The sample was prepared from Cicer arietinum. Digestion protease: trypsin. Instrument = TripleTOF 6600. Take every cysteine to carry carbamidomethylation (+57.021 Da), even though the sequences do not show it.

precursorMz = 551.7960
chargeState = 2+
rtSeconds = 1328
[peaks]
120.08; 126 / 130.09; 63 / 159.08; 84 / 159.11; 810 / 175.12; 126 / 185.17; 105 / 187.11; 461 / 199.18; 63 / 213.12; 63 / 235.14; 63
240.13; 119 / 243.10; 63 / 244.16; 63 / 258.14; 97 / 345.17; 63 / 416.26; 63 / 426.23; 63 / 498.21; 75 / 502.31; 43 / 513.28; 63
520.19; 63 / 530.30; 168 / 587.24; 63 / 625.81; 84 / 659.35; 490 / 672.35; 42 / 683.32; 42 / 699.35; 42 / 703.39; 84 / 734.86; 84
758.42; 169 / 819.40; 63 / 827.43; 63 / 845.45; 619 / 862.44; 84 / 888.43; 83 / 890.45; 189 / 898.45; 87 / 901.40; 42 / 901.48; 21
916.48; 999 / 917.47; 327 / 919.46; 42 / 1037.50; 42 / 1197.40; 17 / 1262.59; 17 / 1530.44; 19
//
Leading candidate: SVASVENQLR
Chance of being right: 99%
Formula: C45H79N15O17 | Calculated monoisotopic mass: 1101.5778 Da | Mass error: -0.4 ppm | Backbone bonds with an ion: 7 of 9 | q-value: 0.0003 | Measured neutral mass: 1101.577 Da
Matched peaks: a2 159.11; y1 175.12; b2 187.11; b3-H2O 240.13; b3 258.14; b4 345.17; y3 416.26; y4-NH3 513.28; y4 530.30; y5 659.35; y6 758.42; y7-H2O 827.43; y7 845.45; y8 916.48